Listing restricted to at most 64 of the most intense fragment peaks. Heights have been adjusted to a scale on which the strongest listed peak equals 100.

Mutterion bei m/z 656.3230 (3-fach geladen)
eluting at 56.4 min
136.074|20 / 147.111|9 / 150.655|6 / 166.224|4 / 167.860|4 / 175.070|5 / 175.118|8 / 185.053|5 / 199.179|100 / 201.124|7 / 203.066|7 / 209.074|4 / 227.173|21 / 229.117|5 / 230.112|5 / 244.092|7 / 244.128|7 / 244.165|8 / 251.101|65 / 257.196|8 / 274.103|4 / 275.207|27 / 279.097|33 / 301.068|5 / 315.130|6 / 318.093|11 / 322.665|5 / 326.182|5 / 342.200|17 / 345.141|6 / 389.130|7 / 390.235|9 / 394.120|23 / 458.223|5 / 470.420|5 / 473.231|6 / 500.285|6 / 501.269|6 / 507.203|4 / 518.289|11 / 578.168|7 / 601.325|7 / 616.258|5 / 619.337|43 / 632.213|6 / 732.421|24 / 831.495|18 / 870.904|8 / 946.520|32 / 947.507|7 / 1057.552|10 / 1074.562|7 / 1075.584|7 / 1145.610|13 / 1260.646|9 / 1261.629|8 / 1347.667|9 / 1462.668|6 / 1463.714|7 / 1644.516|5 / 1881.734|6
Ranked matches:
* LLDYDSDAQDVITQDKK (high, 99%)
Modified residues: none
Formula: C84H135N21O33
Calculated mass: 1965.9531 Da
Cleavages seen: 15 of 16
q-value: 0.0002
Source protein: Protein HflC (hflC, A0A0K2GHW4)
Protein positions: 68-84
Precursor neutral mass: 1965.947 Da
Stretches of unproven order: none
Fragment annotation: 147.111 (y1), 275.207 (y2), 390.235 (y3), 518.289 (y4), 619.337 (y5), 732.421 (y6), 831.495 (y7), 946.520 (y8), 1074.562 (y9), 1145.610 (y10), 1260.646 (y11), 1347.667 (y12), 1462.668 (y13), 870.904 (y15++), 227.173 (b2), 342.200 (b3), 257.196 (y2-H2O), 500.285 (y4-H2O), 501.269 (y4-NH3), 601.325 (y5-H2O), 1057.552 (y9-NH3), 199.179 (a2), 175.070 (internal-DS-CO), 185.053 (internal-DS-H2O), 201.124 (internal-LD-CO), 203.066 (internal-DS), 229.117 (internal-LD), 230.112 (internal-TQ), 244.092 (internal-QD), 244.128 (internal-DK), 251.101 (internal-DY-CO), 274.103 (internal-SDA), 279.097 (internal-DY), 315.130 (internal-DAQ), 318.093 (internal-DSD), 345.141 (internal-TQD), 389.130 (internal-DSDA), 394.120 (internal-DYD), 458.223 (internal-ITQD), 473.231 (internal-TQDK), 507.203 (internal-LDYD), 136.074 (imm. Y)

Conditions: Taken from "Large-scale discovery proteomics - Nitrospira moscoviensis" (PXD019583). Sampled organism(s): Nitrospira moscoviensis. Experimental condition: run type: fraction series; strain: M-1; genome: NZ_CP011801.1; material: cells; medium: NOB mineral salts medium with nitrite; setting: membrane bioreactor, steady state; extract: soluble protein fraction, high pH reversed-phase fractionated; fraction: high pH fraction 2. Proteins were digested with trypsin. Which instrument? Q Exactive.